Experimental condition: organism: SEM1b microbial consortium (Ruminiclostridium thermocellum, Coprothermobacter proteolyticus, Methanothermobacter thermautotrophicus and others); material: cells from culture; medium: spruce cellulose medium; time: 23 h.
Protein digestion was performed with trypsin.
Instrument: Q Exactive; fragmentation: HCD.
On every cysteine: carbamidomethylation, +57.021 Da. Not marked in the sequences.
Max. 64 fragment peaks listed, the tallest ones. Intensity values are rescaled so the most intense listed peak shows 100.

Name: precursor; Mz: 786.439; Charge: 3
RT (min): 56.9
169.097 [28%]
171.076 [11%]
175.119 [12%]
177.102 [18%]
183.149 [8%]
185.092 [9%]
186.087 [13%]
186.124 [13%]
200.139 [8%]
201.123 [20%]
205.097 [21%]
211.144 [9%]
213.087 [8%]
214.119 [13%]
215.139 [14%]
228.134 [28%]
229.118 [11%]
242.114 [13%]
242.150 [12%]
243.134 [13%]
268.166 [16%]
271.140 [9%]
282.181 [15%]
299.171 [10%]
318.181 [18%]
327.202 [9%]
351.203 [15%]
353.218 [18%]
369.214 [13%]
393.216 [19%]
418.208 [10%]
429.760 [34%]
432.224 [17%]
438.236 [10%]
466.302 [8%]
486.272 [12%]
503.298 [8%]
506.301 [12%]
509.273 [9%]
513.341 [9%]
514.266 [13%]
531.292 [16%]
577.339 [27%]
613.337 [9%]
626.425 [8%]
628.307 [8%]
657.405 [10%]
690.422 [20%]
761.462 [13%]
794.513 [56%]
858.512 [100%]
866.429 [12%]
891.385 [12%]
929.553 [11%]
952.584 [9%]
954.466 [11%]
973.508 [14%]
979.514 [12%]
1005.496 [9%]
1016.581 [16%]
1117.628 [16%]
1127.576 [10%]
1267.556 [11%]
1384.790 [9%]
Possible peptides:
1. GFINVGGIQSPGLTSAPAIALM[+15.9949]VK - secure
Modified residues: oxidation on M22; Calculated monoisotopic mass: 2356.2825 Da; Source protein: FAD dependent oxidoreductase (TEPIRE1_0625, F4LVR3); Species: Tepidanaerobacter acetatoxydans; Order not fixed by the main ion series: G1-F2, G6-S10, P11-G12, M22-K24
Marked peaks: {"169.097": "internal AP", "177.102": "a2+", "185.092": "internal SP", "186.124": "internal NV-CO", "200.139": "internal IN-CO", "205.097": "b2+", "214.119": "internal NV", "215.139": "internal LT", "228.134": "internal IN", "242.114": "internal SPG", "242.150": "internal IQ", "268.166": "internal PGL", "271.140": "internal NVG", "282.181": "internal PAI", "299.171": "internal GIQ", "318.181": "b3+", "327.202": "internal INV", "353.218": "internal APAI", "369.214": "internal PGLT", "393.216": "y3+", "429.760": "y8++", "432.224": "b4+", "466.302": "internal PAIAL", "503.298": "a5+", "506.301": "y4+", "513.341": "y5-CH4SO+", "514.266": "b5-NH3+", "531.292": "b5+", "577.339": "y5+", "613.337": "internal PAIALM[+15.9949]", "626.425": "y6-CH4SO+", "628.307": "b7-NH3+", "690.422": "y6+", "761.462": "y7+", "794.513": "y8-CH4SO+", "858.512": "y8+", "929.553": "y9+", "952.584": "y10-CH4SO+", "973.508": "b10+", "1016.581": "y10+", "1117.628": "y11+", "1127.576": "b12+", "1384.790": "y14+"}